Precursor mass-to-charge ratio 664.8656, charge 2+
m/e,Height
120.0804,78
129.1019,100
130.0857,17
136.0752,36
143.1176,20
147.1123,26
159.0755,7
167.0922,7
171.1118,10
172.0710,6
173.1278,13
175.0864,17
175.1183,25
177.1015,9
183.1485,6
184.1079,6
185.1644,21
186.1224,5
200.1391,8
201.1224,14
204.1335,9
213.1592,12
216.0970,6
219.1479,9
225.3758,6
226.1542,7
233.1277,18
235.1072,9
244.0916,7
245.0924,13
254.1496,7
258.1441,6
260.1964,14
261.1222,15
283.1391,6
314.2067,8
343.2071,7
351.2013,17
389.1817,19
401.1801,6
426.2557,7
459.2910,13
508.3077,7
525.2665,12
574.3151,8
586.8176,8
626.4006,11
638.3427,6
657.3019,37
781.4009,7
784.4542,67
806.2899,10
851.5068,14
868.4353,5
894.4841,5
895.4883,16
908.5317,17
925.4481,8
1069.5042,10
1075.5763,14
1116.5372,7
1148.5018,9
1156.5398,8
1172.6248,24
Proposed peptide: [Carbamidomethyl]-VPYQPIDAQLK, probability 85%
Modified residues: carbamidomethylation on the N-terminus; Elemental formula: C61H97N15O18; Calculated monoisotopic mass: 1327.7136 Da; Error: +2.3 ppm; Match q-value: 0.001; Residues the ladder does not order: Y3-Q4, P5-I6, A8-Q9
Annotated peaks: {"129.1019": "a1", "130.0857": "y1-17", "136.0752": "imm Y", "147.1123": "y1", "226.1542": "a2", "254.1496": "b2", "260.1964": "y2", "389.1817": "int(PYQ)", "459.2910": "y4", "525.2665": "int(PIDAQ)", "574.3151": "y5", "586.8176": "y10^2+", "784.4542": "y7", "895.4883": "y8-17", "1075.5763": "y9", "1172.6248": "y10"}

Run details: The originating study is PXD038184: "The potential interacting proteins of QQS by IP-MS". Sampled organism(s): Arabidopsis thaliana. Experimental condition: material: anthers; time: flower stage 12-15; extract: immunoprecipitate. For digestion, trypsin was used. Note that the data were acquired on LTQ with HCD fragmentation.